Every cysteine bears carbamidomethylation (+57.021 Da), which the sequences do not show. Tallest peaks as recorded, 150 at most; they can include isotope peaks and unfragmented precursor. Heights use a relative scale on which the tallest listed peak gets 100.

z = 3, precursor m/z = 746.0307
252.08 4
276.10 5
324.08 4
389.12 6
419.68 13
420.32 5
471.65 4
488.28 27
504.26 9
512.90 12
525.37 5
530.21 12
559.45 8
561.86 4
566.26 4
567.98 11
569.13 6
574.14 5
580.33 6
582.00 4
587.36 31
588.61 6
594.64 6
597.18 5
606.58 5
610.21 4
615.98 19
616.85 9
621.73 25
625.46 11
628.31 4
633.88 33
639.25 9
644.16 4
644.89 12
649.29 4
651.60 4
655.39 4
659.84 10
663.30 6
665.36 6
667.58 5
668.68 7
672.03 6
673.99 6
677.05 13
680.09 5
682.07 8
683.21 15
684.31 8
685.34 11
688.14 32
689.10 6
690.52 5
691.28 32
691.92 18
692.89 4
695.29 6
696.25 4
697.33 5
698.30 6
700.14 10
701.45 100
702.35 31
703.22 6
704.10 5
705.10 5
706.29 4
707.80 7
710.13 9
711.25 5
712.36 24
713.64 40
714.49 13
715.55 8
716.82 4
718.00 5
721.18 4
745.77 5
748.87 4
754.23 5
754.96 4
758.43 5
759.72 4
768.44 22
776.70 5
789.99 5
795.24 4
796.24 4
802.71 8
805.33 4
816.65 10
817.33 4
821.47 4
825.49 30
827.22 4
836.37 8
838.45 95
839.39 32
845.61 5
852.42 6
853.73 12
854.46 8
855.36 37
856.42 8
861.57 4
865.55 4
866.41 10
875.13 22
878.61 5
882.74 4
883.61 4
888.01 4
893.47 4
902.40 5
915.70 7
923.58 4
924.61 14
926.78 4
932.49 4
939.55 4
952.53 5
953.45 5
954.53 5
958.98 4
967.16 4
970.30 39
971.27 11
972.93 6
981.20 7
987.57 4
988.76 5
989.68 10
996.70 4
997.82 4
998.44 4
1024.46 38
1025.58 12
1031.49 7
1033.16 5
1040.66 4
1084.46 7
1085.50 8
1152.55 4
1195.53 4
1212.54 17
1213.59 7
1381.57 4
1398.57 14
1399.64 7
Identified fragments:
mz,ion
276.10,y2
389.12,y3
488.28,y4
587.36,y5
701.45,y6
838.45,y7
1024.46,y8
1152.55,y9
633.88,y10^2
691.28,y11^2
748.87,y12^2
805.33,y13^2
853.73,y14^2
621.73,y15^3
989.68,y16^2
530.21,b5
855.36,b8
970.30,b9
1084.46,b10
1212.54,b11
1398.57,b12
700.14,b12^2
768.44,b13^2
825.49,b14^2
875.13,b15^2
924.61,b16^2
1031.49,b18^2
688.14,b18^3
567.98,y9-H2O^2
712.36,a7
512.90,y8^2 or b13^3
702.35,y6 13C
839.39,y7 13C
856.42,b8 13C
971.27,b9 13C
1025.58,y8 13C
1213.59,b11 13C
1399.64,b12 13C
First choice: GNSDRPLN[Deamidated]DNQWHNVVITR
Confidence: 95%
Modified residues: deamidation on N8; Theoretical neutral mass: 2235.0781 Da; Mass error: -3.5 ppm; Backbone bonds with an ion: 16 of 18; Measured neutral mass: 2235.070 Da

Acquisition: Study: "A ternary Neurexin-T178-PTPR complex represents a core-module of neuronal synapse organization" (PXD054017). The study's record names Mus musculus and Rattus norvegicus. Conditions of this sample: material: brain membrane fraction; treatment: affinity purification with anti-NRX1-3; method: Orbitrap Elite, CID top10. Protein cleavage by trypsin. Note that fragmentation was by CID. Fragments were measured at unit resolution, so match them within 0.5 m/z.